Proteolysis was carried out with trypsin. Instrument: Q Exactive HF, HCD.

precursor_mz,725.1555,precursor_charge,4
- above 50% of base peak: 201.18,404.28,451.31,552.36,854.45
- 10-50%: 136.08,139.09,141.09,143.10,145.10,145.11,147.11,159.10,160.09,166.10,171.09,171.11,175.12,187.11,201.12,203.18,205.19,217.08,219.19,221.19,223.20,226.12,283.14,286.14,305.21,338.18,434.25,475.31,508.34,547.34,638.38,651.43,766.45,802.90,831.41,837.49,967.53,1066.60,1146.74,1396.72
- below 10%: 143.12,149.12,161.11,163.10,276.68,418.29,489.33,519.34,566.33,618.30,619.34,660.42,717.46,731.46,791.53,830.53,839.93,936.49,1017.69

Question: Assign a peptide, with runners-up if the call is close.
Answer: [iTRAQ8plex]-VAYTDLVTDNPQGLGIVADVTK[iTRAQ8plex]
Certainty: 0.99

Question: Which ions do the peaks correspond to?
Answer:
| m/z | ion |
|---|---|
| 136.08 | immonium Y |
| 143.12 | GL-CO internal |
| 171.11 | GL internal |
| 201.12 | VT internal |
| 217.08 | TD internal |
| 226.12 | PQ internal |
| 276.68 | y2++ |
| 283.14 | PQG internal |
| 286.14 | VAD internal |
| 305.21 | cleaved tag |
| 404.28 | b1 |
| 451.31 | y1 |
| 475.31 | b2 |
| 552.36 | y2 |
| 638.38 | b3 |
| 651.43 | y3 |
| 766.45 | y4 |
| 837.49 | y5 |
| 854.45 | b5 |
| 967.53 | b6 |
| 1066.60 | b7 |
| 1396.72 | b10 |

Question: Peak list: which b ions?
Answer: b1, b2, b3, b5, b6, b7 and b10.